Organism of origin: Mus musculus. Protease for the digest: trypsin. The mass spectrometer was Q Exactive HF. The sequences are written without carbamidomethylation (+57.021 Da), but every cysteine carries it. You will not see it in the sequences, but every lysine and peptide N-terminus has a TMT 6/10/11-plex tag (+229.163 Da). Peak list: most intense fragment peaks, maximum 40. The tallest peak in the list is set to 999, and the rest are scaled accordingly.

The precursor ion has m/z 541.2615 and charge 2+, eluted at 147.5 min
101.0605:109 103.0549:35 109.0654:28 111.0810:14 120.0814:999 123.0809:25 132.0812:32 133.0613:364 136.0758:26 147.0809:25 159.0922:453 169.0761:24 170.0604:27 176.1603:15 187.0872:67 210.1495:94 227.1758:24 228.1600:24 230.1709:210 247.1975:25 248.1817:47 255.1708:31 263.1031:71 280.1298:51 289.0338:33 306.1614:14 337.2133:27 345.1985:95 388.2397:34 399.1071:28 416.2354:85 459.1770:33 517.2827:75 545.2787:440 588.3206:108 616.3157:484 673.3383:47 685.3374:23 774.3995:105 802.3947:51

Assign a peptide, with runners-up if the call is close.
* DAEAWFN (prob. 98%)

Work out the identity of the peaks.
133.0613: y1
280.1298: y2
345.1985: b1
416.2354: b2
545.2787: b3
616.3157: b4
802.3947: b5
263.1031: y2-NH3
388.2397: a2
517.2827: a3
588.3206: a4
774.3995: a5
120.0814: imm(F)
159.0922: imm(W)
230.1709: whole tag

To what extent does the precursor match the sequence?
Error in ppm: +0.5 (calculated m/z 541.2612).

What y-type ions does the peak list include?
y1 and y2.

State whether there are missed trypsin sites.
Zero missed sites.